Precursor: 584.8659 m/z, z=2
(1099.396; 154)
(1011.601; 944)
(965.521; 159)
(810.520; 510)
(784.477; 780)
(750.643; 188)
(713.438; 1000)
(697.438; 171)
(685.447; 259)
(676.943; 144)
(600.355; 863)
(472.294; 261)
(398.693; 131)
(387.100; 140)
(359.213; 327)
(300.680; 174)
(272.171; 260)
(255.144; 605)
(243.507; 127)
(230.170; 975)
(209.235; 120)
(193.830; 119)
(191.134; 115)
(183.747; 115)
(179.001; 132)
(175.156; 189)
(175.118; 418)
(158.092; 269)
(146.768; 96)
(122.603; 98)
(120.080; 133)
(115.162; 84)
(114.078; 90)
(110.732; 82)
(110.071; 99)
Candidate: (+229.16)-ELQLALPR
Probability: 0.95
Mods: a TMT 6/10/11-plex tag on the N-terminus
Chemical formula: C50[13C]4H94N13[15N]O14
Monoisotopic mass: 1167.7178 Da
Backbone bonds with an ion: 7 of 7
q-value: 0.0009
Observed mass: 1167.717 Da
Explained peaks: y1-NH3 158.092, y1 175.118, intact tag 230.170, y2-NH3 255.144, y2 272.171, b1 359.213, b2 472.294, b3 600.355, a4 685.447, y6 697.438, b4 713.438, b5 784.477, y7 810.520

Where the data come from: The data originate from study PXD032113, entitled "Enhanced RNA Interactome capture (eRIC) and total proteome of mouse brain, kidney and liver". The material is from Mus musculus. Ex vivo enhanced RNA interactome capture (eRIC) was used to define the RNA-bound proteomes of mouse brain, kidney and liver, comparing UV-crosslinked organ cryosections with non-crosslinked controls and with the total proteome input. Experimental condition: strain: C57BL/6J; genotype: wild type. Proteins were cut into peptides with trypsin. Instrument of acquisition: Orbitrap Fusion Lumos.